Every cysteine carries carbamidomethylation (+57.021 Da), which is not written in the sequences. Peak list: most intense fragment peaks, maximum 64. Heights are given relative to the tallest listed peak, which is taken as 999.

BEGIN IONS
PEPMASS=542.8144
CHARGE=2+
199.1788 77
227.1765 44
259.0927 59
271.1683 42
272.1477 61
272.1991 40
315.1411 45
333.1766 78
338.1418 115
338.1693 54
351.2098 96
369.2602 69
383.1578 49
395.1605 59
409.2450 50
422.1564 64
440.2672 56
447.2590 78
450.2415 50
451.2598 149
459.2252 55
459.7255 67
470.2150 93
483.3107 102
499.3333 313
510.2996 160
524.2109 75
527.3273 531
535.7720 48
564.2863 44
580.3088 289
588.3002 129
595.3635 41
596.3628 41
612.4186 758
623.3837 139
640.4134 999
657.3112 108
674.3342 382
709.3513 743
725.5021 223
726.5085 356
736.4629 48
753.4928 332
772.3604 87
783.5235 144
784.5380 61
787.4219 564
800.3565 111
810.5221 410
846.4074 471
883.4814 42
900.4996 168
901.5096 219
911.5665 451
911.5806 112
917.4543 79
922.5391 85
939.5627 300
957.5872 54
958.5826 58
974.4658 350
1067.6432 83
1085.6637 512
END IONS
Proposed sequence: ALLLSHQFR [probable, 90%]
PTMs: none
Calculated mass: 1083.6189 Da
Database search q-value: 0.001
Neutral mass: 1083.614 Da
Ions assigned:
m/z 450.2415: y3+
m/z 674.3342: y5+
m/z 787.4219: y6+
m/z 900.4996: y7+
m/z 657.3112: y5-NH3+
m/z 883.4814: y7-NH3+

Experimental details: The sample comes from Mus musculus. Recorded for this sample: material: sperm from caudal epididymis; time: 8 weeks old; multiplexed genotypes: Tmem232 knockout and wild type. Proteins were proteolysed with trypsin. Instrument used: timsTOF Pro. Processing: isotope clusters collapsed and converted to charge 1; other peaks left as measured.